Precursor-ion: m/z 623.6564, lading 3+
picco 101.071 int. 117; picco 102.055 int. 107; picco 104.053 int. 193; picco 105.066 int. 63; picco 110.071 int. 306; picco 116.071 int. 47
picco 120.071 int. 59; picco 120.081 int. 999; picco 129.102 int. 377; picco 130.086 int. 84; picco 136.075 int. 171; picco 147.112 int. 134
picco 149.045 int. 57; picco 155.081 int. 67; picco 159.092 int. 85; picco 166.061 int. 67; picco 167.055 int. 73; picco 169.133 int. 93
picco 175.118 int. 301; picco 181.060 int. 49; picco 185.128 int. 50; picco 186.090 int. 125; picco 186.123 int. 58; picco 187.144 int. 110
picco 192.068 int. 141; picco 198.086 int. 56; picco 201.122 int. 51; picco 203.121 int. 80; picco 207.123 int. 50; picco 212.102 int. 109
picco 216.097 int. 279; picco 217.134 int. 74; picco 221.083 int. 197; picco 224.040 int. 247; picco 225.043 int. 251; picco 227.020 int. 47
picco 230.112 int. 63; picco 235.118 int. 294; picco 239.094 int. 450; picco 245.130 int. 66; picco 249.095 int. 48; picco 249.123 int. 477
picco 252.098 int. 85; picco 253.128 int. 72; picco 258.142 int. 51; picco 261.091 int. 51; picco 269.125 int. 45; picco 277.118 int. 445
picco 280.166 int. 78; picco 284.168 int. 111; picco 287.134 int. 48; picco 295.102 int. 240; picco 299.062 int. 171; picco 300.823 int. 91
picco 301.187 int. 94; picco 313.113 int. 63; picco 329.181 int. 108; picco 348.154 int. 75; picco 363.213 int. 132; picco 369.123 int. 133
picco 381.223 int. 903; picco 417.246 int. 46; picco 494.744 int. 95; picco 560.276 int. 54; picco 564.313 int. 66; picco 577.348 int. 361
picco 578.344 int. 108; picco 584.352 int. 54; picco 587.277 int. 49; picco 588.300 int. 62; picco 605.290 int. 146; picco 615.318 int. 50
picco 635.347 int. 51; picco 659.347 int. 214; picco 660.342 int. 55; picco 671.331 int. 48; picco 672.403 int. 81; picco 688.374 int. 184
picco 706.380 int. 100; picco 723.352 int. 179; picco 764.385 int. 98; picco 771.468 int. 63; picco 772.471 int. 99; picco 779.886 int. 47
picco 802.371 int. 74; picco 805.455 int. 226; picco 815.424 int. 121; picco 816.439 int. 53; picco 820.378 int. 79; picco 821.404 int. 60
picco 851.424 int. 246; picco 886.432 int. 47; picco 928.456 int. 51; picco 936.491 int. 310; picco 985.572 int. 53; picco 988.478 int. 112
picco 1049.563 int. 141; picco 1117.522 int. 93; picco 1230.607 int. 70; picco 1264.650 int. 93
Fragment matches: {"imm. Q": 101.07, "imm. E": 102.06, "imm. M": 104.05, "imm. H": 110.07, "imm. F": 120.08, "y(1)-18": 129.10, "y(1)-17": 130.09, "y(1)": 147.11, "internal-ATG-18": 212.10, "internal-ATG": 230.11, "a(2)": 249.12, "internal-TGV": 258.14, "b(2)": 277.12, "y(2)": 284.17, "internal-SQI": 329.18, "b(3)": 348.15, "y(3)-18": 363.21, "y(3)": 381.22, "y(5)": 577.35, "b(6)-18": 587.28, "b(6)": 605.29, "y(6)-18": 688.37, "y(6)": 706.38, "b(8)-18": 802.37, "y(7)": 805.46, "b(8)": 820.38, "y(8)": 936.49, "y(9)": 1049.56, "y(11)": 1264.65}
Match: FEATGVSQIMVEPVPHK
Assignment confidence: 99%
Mods: none
Calculated monoisotopic mass: 1867.9502 Da
Bond coverage: 11 of 16
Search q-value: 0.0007
Precursor neutral mass: 1867.947 Da
Residues whose order the peaks leave open: F1-E2, T4-V6, S7-Q8, P13-V14

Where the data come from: The sample was digested using trypsin. Note that the instrument was Q Exactive HF.